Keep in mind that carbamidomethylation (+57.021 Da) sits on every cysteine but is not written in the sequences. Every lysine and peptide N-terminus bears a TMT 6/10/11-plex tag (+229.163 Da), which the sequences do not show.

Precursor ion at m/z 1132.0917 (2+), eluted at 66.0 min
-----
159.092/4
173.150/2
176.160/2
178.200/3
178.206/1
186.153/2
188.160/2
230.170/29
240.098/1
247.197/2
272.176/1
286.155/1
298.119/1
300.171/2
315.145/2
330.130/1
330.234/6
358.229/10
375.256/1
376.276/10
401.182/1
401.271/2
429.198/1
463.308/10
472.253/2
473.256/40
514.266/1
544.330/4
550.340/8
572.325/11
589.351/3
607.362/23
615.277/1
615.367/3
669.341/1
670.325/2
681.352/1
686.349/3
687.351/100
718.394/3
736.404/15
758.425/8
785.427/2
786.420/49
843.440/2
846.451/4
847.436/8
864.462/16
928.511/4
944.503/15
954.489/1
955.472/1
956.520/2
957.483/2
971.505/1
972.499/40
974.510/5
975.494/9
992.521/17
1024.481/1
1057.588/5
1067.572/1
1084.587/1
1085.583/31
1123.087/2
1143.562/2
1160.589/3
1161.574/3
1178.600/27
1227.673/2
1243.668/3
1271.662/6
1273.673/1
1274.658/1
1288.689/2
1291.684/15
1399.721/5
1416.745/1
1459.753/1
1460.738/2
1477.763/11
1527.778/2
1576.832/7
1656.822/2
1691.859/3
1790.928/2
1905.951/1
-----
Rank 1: QDVDVWLWQQEGSSK (confidence 99%)
Mods: only the fixed ones | Elemental formula: C96[13C]8H157N23[15N]2O31 | Theoretical neutral mass: 2262.1686 Da | Explained intensity: 92% | Cleavages seen: 14 of 14 | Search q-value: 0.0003 | From protein: 3-hydroxyanthranilate 3,4-dioxygenase (Haao, Q78JT3) | Species: Mus musculus | Residues whose order the peaks leave open: none
Matched peaks: y1 at 376.28 | y2 at 463.31 | y3 at 550.34 | y4 at 607.36 | y5 at 736.40 | y6 at 864.46 | y7 at 992.52 | y8 at 1178.60 | y9 at 1291.68 | y10 at 1477.76 | y11 at 1576.83 | y12 at 1691.86 | y13 at 1790.93 | y14 at 1905.95 | b1 at 358.23 | b2 at 473.26 | b3 at 572.33 | b4 at 687.35 | b5 at 786.42 | b6 at 972.50 | b7 at 1085.58 | b8 at 1271.66 | b9 at 1399.72 | b10 at 1527.78 | b11 at 1656.82 | y4-H2O at 589.35 | y5-H2O at 718.39 | y6-H2O at 846.45 | y6-NH3 at 847.44 | y7-H2O at 974.51 | y7-NH3 at 975.49 | y8-H2O at 1160.59 | y8-NH3 at 1161.57 | y9-H2O at 1273.67 | y9-NH3 at 1274.66 | y10-H2O at 1459.75 | y10-NH3 at 1460.74 | b4-H2O at 669.34 | b4-NH3 at 670.33 | b6-H2O at 954.49 | b6-NH3 at 955.47 | b7-H2O at 1067.57 | a1 at 330.23 | a3 at 544.33 | a5 at 758.43 | a6 at 944.50 | a7 at 1057.59 | a8 at 1243.67 | p-H2O 2+ at 1123.09 | WL-CO internal at 272.18 | VW internal at 286.16 | WL internal at 300.17 | WQ internal at 315.15 | DVD internal at 330.13 | DVW internal at 401.18 | DVDV internal at 429.20 | DVWL internal at 514.27 | imm W at 159.09 | whole tag at 230.17

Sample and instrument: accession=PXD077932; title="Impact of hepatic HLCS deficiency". Sample species: Mus musculus. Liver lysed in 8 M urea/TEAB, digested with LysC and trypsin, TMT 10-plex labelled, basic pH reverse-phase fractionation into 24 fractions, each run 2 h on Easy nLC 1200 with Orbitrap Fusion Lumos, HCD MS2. Conditions of this sample: run type: fraction series; material: liver; genotype: Hlcs floxed; time: 24 h fasted; tmt mix: eGFP-injected control and iCre-injected Hlcs liver knockout; fraction: 3. enzyme=trypsin. Setup: Orbitrap Fusion Lumos, HCD.